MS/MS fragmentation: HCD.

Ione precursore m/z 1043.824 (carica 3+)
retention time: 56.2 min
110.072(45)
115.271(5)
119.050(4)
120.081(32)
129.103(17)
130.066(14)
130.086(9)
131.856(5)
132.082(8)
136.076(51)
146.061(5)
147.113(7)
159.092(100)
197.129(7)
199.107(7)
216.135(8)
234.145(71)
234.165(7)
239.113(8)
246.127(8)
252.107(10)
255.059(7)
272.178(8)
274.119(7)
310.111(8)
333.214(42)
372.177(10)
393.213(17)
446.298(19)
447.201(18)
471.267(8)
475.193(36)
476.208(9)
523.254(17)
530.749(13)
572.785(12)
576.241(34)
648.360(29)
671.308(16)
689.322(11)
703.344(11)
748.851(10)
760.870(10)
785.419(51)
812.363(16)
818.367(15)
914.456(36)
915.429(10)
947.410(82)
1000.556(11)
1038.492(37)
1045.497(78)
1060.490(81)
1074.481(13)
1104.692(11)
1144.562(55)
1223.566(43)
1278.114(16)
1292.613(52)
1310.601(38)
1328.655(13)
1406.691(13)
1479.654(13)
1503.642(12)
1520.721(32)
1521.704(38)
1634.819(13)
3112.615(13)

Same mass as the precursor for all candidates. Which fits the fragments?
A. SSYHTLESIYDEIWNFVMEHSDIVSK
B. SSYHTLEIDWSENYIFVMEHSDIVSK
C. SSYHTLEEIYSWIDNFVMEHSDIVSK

Candidate C: SSYHTLEEIYSWIDNFVMEHSDIVSK.

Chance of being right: 99%
Matched peaks: {"110.072": "immonium H", "120.081": "immonium F", "129.103": "y1-H2O", "130.086": "y1-NH3", "136.076": "immonium Y", "147.113": "y1", "159.092": "immonium W", "216.135": "y2-H2O", "234.145": "y2", "239.113": "internal HT", "274.119": "internal SW", "333.214": "y3", "372.177": "internal LEE", "393.213": "y7++", "446.298": "y4", "447.201": "a4", "475.193": "b4", "523.254": "y9++", "530.749": "b9++", "572.785": "y10++", "576.241": "b5", "648.360": "y6", "671.308": "b6-H2O", "689.322": "b6", "703.344": "y12++", "748.851": "b12++", "760.870": "y13++", "785.419": "y7", "818.367": "b7", "914.456": "y8", "947.410": "b8", "1045.497": "y9", "1060.490": "b9", "1144.562": "y10", "1223.566": "b10", "1310.601": "b11", "1520.721": "y13", "1521.704": "y25++"}